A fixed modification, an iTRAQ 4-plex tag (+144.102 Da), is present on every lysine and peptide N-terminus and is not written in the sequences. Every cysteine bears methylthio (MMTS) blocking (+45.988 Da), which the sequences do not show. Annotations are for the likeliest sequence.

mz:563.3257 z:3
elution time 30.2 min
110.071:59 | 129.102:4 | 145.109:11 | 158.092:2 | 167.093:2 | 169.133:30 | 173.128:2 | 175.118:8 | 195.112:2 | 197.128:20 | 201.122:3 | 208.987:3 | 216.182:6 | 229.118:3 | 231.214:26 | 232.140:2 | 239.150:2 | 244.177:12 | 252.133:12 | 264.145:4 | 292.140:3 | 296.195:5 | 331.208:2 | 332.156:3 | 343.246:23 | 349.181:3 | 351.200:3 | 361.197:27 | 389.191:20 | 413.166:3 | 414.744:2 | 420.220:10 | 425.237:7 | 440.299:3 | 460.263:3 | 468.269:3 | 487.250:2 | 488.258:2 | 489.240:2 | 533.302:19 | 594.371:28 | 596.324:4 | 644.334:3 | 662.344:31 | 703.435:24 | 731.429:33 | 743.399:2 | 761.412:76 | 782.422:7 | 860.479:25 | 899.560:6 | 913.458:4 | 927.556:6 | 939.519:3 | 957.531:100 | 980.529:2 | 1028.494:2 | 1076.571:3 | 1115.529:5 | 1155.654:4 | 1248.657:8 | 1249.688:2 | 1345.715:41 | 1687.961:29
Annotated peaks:
175.118	y(1)
349.181	y(3)
420.220	y(4)
533.302	y(5)
662.344	y(6)
761.412	y(7)
860.479	y(8)
957.531	y(9)
1248.657	y(12)
1345.715	y(13)
244.177	b(1)
343.246	b(2)
440.299	b(3)
594.371	b(5)
731.429	b(6)
414.744	b(7)²⁺
927.556	b(8)
1155.654	b(10)
158.092	y(1)-NH3
332.156	y(3)-NH3
644.334	y(6)-H2O
743.399	y(7)-H2O
939.519	y(9)-H2O
1076.571	y(10)-H2O
216.182	a(1)
703.435	a(6)
899.560	a(8)
1687.961	p
169.133	internal VP-CO
195.112	internal PP
197.128	internal VP
201.122	internal VE-CO
229.118	internal VE
252.133	internal PPG
292.140	internal PGH
296.195	internal PVV
351.200	internal VPPG
389.191	internal PPGH
425.237	internal PVVE
488.258	internal PGHPV
110.071	imm(H)
145.109	tag ion
Best candidate: VVPPGHPVVEIASSR, 0.99
Mods: only the fixed ones; Molecular formula: C73[13C]3H126N21[15N]O21; Calculated monoisotopic mass: 1686.9539 Da; Precursor error: +0.8 ppm; Intensity explained: 86%; Precursor neutral mass: 1686.955 Da; Stretches of unproven order: P4-G5

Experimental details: Organisms in this study: Triticum aestivum and Triticum turgidum subsp. durum. Amylase/trypsin inhibitors (ATIs) were silenced in common wheat (Bobwhite, by RNAi) and durum wheat (Svevo, by CRISPR-Cas9 editing), and controls and silenced lines were compared by several LC-MS/MS quantitation approaches. In this iTRAQ dataset each durum or common wheat repetition combined the control cultivar (two channels) and one silenced line (two channels) in a 4-plex, fractionated into 12 high-pH fractions. The sample: material: wholemeal flour (grain); extract: total extractable protein (50% 1-propanol, Tris-HCl, DTT), tryptic peptides; itraq mix: control cultivar (114, 116) and ATI-silenced line (115, 117). Peptides were produced with trypsin as the protease. The measurements were made on Q Exactive HF.